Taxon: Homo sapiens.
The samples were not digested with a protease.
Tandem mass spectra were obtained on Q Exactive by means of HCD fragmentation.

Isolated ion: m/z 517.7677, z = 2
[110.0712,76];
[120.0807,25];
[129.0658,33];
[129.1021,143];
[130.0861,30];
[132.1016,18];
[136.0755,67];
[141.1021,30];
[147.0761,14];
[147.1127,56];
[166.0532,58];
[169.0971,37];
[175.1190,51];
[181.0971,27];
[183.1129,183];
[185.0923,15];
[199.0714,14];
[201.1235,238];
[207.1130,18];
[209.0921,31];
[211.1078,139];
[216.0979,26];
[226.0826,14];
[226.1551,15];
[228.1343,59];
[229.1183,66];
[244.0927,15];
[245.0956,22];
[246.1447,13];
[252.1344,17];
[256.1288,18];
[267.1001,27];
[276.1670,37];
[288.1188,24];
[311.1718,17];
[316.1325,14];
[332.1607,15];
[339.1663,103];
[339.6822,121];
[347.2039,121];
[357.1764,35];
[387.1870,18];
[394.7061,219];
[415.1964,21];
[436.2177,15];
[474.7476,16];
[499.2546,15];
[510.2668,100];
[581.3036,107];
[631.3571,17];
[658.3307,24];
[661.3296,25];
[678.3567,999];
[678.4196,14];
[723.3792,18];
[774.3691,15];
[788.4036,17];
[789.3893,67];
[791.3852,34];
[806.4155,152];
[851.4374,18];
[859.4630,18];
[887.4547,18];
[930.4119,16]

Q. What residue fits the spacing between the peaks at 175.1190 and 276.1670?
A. Gap: 101.0480 | Match: threonine (T) | Residue mass: 101.0477

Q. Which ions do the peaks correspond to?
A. y6 = 678.3567, a2 = 201.1235, y7-18(2+) = 394.7061, y7 = 806.4155, b2-18 = 211.1078, y6(2+) = 339.6822, y3 = 347.2039, y5 = 581.3036, b3-18 = 339.1663, y4 = 510.2668, imm Y = 136.0755, y7-17 = 789.3893, b2 = 229.1183, int. VQ = 228.1343, y1 = 175.1190, int. PA = 169.0971, y2 = 276.1670, b3 = 357.1764, int. PA-28 = 141.1021, y6-17 = 661.3296, y7-18 = 788.4036, int. PAY = 332.1607, b4-18 = 436.2177

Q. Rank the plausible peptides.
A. EVQPAYATR [almost certain, 99%]

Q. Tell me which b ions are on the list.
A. b2 and b3.

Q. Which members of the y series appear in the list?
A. y1, y2, y3, y4, y5, y6 and y7.